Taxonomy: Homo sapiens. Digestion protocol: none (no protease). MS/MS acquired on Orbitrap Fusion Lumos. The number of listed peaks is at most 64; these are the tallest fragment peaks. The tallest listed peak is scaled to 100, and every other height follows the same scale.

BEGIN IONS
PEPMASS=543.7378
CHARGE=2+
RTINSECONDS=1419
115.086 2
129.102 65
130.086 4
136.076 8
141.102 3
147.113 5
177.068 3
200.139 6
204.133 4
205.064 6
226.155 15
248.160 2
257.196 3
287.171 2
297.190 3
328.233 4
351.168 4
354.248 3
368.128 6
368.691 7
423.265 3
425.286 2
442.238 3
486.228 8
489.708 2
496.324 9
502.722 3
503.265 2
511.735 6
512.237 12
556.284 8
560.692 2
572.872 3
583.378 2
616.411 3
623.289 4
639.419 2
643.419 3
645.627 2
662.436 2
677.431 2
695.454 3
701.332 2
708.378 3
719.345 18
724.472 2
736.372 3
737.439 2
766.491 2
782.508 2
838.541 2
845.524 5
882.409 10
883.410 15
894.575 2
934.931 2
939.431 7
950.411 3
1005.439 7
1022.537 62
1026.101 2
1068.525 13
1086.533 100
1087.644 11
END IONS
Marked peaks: 129.102 y1-H2O, 130.086 y1-NH3, 136.076 immonium Y, 147.113 y1, 177.068 a2, 205.064 b2, 248.160 y2, 351.168 y6-H2O++, 368.128 b3, 442.238 y4, 511.735 prec-CH4SO++, 556.284 y5, 701.332 y6-H2O, 719.345 y6, 882.409 y7, 939.431 y8
Likeliest peptide: M(+15.99)GYYNGHTK [0.99]
Modified residues: oxidation on M1 | Calculated monoisotopic mass: 1085.4600 Da | From protein: Tyrosine-protein kinase Lck (LCK, P06239) | Protein positions: 261-269 | Order not shown by the fragments: G6-H7